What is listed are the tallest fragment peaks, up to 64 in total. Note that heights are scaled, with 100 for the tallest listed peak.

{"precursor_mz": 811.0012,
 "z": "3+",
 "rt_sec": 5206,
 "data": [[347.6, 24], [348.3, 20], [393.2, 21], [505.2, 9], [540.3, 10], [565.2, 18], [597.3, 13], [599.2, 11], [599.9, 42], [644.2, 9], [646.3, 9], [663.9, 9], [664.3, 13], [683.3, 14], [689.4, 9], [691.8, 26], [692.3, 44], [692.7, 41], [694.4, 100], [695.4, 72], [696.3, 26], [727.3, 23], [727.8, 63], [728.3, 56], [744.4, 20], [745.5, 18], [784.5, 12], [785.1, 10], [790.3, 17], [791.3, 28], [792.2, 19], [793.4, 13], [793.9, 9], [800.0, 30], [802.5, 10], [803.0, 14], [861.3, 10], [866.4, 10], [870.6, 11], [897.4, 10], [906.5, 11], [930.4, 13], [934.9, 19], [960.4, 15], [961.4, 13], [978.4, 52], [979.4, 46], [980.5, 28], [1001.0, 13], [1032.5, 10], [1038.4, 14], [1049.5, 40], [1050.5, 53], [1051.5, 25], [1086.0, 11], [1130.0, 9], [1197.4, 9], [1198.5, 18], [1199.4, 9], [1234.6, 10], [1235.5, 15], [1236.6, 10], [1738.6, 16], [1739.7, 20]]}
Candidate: FQC[Carbamidomethyl]EGWGLAGQC[Carbamidomethyl]NDNPGFM[Oxidation]AR
Conf.: highly likely
Lower-ranked matches: none
Mods: carbamidomethylation on C3, carbamidomethylation on C12 and oxidation on M19; Formula: C102H147N31O33S3; Monoisotopic mass: 2429.9940 Da; Cleavages seen: 8 of 20; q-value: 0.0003; Source protein: ShKT domain-containing protein (AB1Y20_023137, A0AB34JDI6); Position in protein: 100-120
Fragment assignments: 393.2 y3, 540.3 y4, 597.3 y5, 694.4 y6, 347.6 y6²⁺, 1197.4 y10, 599.2 y10²⁺, 691.8 y12²⁺, 727.8 y13²⁺, 565.2 b4, 978.4 b8, 1049.5 b9, 1234.6 b11, 960.4 b8-H2O, 1032.5 b9-NH3, 790.3 b6-H2O or y7-H2O, 791.3 b6-NH3 or y7-NH3

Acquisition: The sample comes from Prymnesium parvum. Bottom-up label-free proteomics of the haptophyte alga Prymnesium parvum strain 12B1, aimed at finding tryptic peptides that confirm expression of the putative giant PKZILLA polyketide synthase proteins. One cell pellet was digested and injected three times as technical replicates. Conditions of this sample: strain: 12B1; material: lyophilized cell pellet; extract: tryptic peptides (urea/SDS lysate). Peptides were generated by digestion with trypsin. For these measurements the instrument was Orbitrap Fusion and fragmentation was done by CID. Fragment m/z values are accurate only to about 0.5.